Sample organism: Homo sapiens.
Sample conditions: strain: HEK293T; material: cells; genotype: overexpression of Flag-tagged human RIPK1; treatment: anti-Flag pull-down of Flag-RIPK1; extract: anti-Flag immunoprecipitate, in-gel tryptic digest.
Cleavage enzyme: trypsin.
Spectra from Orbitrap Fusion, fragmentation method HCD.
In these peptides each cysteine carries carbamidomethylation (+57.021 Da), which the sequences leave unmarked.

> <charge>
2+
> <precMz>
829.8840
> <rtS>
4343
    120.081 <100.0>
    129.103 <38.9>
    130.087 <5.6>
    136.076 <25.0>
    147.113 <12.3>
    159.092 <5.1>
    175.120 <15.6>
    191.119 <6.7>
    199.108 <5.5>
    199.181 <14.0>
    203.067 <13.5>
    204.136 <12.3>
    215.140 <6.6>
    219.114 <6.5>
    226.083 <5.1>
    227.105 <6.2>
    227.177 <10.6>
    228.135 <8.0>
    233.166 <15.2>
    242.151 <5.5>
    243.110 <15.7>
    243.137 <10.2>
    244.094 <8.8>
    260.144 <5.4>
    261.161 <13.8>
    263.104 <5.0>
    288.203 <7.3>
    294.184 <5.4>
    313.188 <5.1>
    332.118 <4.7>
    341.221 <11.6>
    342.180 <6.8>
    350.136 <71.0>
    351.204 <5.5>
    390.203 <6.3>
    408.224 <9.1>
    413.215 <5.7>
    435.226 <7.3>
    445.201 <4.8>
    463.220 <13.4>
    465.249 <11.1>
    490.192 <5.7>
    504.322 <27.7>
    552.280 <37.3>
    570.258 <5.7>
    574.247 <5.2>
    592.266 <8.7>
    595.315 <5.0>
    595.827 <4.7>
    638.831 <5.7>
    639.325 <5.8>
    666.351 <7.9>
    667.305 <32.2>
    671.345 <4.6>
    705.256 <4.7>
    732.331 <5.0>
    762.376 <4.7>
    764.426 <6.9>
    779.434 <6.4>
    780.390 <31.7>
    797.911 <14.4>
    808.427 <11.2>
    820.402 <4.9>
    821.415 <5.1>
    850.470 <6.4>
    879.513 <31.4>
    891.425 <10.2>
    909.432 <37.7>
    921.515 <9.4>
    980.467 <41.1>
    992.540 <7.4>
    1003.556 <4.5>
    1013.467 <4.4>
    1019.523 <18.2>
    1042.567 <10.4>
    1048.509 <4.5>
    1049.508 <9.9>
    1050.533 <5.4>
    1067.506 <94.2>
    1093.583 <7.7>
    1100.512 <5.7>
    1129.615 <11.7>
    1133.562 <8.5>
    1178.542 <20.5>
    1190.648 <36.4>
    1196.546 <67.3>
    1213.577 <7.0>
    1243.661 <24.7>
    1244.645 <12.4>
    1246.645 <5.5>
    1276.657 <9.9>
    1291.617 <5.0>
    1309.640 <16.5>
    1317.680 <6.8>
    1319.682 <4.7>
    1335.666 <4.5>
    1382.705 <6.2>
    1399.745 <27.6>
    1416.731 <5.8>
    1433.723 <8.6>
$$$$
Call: SDFLESAELDSGGFGK
Confidence: 99%
Next best: none
Error: +3.8 ppm | Explained intensity: 56% | Bond coverage: 14 of 15 | Species: Homo sapiens | Peptide ends: one end was not made by the enzyme
Marked peaks: 147.113 y(1); 204.136 y(2); 351.204 y(3); 408.224 y(4); 465.249 y(5); 552.280 y(6); 667.305 y(7); 780.390 y(8); 909.432 y(9); 980.467 y(10); 1067.506 y(11); 1196.546 y(12); 1309.640 y(13); 203.067 b(2); 350.136 b(3); 463.220 b(4); 592.266 b(5); 129.103 y(1)-H2O; 130.087 y(1)-NH3; 762.376 y(8)-H2O; 891.425 y(9)-H2O; 1049.508 y(11)-H2O; 1178.542 y(12)-H2O; 1291.617 y(13)-H2O; 574.247 b(5)-H2O; 732.331 b(7)-H2O; 435.226 a(4); 215.140 int(LE-CO); 233.166 int(FL-CO); 243.137 int(LE); 261.161 int(FL); 263.104 int(DF); 390.203 int(FLE); 120.081 imm. F